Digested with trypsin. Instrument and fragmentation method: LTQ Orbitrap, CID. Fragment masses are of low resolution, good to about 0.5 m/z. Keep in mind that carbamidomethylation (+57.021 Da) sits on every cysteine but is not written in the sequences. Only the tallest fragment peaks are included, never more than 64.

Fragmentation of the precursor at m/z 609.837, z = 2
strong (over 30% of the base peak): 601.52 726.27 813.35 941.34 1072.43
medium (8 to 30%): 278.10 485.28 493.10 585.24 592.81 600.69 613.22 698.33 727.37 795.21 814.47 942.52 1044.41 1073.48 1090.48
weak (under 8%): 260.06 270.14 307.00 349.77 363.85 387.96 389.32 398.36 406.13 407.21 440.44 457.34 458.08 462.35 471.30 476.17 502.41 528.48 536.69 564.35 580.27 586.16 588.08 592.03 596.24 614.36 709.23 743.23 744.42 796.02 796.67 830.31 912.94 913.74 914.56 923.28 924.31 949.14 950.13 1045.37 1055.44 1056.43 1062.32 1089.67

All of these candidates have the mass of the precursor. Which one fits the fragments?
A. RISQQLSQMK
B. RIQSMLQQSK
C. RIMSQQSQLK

(A)
Matching the b and y ions to the spectrum gives 17 for A, 8 for B and 8 for C.

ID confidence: confident, 99%
Marked peaks: 260.06 is y2-H2O; 270.14 is b2; 278.10 is y2; 406.13 is y3; 476.17 is y4-NH3; 485.28 is b4; 493.10 is y4; 585.24 is a5; 596.24 is b5-NH3; 600.69 is precursor-H2O 2+; 613.22 is b5; 614.36 is b5 iso1; 698.33 is a6; 709.23 is b6-NH3; 726.27 is b6; 727.37 is b6 iso1; 795.21 is b7-H2O; 796.02 is b7-H2O iso1; 813.35 is b7; 814.47 is b7 iso1; 924.31 is b8-NH3; 941.34 is b8; 942.52 is b8 iso1; 1044.41 is y9-H2O or a9; 1055.44 is b9-NH3; 1072.43 is b9; 1073.48 is b9 iso1